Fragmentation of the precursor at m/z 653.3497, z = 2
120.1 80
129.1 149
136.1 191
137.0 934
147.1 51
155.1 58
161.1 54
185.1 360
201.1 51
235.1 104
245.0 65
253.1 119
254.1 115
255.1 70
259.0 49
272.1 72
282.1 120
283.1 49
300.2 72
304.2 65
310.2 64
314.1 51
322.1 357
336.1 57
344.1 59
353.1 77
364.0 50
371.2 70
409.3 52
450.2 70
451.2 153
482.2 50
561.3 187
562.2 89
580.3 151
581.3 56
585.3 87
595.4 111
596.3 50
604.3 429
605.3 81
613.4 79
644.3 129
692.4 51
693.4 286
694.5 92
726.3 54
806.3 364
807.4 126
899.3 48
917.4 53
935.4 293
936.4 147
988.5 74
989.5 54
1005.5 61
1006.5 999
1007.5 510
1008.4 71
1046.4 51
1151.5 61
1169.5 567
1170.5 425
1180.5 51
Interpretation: K(+8)YAELLEEHR(+10) (prob. 0.99)
PTMs: a heavy SILAC label on K1 and a heavy SILAC label on R10
Formula: C45[13C]12H90N10[15N]6O18
Species: Homo sapiens
Residues whose order the peaks leave open: none
Explained peaks:
Imm-Y	136.1
y1	185.1
a2	272.1
b2-H2O	282.1
b2	300.2
y2-H2O	304.2
y2	322.1
b3-H2O	353.1
b3	371.2
y3	451.2
b4-H2O	482.2
b9 2+	561.3
y4	580.3
y4 isotope	581.3
y9 2+ or a5	585.3
b5-H2O	595.4
b5	613.4
prec-H2O 2+	644.3
y5	693.4
y5 isotope	694.5
b6	726.3
y6	806.3
y6 isotope	807.4
y7-H2O	917.4
y7	935.4
y7 isotope	936.4
y8-H2O	988.5
y8	1006.5
y8 isotope	1007.5
y9-H2O	1151.5
y9	1169.5
y9 isotope	1170.5

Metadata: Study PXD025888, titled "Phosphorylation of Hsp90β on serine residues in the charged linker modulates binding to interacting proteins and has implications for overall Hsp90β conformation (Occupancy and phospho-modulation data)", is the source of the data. In terms of species, the sample is from Homo sapiens. MS/MS acquired on Orbitrap Fusion. The fragment scans are low resolution (about ±0.5 m/z).